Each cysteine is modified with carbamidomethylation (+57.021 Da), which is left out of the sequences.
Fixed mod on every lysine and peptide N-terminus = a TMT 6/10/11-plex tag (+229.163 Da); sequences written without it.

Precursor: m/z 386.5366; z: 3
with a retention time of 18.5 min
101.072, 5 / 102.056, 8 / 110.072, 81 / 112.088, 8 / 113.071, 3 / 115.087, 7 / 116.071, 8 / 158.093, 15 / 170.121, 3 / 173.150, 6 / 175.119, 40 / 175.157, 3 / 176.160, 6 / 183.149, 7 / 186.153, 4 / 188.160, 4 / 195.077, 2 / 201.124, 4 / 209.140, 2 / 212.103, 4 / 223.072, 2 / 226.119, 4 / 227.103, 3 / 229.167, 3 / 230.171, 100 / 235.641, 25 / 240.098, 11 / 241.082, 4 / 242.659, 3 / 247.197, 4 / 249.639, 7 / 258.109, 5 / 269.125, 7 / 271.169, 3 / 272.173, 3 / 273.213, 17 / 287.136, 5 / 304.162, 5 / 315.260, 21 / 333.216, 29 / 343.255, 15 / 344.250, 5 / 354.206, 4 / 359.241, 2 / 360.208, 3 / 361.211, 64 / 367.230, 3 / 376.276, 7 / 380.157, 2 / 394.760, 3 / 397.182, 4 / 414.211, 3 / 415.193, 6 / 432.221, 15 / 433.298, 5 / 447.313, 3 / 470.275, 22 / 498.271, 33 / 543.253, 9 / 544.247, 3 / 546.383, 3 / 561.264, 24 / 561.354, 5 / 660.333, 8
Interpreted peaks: 175.119: y1 | 304.162: y2 | 432.221: y3 | 561.264: y4 | 660.333: y5 | 361.211: b1 | 498.271: b2 | 249.639: b2^2+ | 158.093: y1-NH3 | 287.136: y2-NH3 | 414.211: y3-H2O | 415.193: y3-NH3 | 543.253: y4-H2O | 333.216: a1 | 470.275: a2 | 240.098: EQ-H2O internal | 258.109: EQ internal | 101.072: imm Q | 102.056: imm E | 110.072: imm H | 112.088: imm R-NH3 | 230.171: cleaved tag
Best candidate: MHVEQER
Probability correct: 99%
Also possible: none close
PTMs: only the fixed ones; Error: +1.5 ppm; Intensity explained: 69%; Species: Mus musculus

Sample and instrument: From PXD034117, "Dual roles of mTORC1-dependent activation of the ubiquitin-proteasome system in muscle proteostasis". Organism: Mus musculus. Conditions of this sample: material: skeletal muscle. The proteins were cleaved with trypsin. Instrument: Q Exactive HF.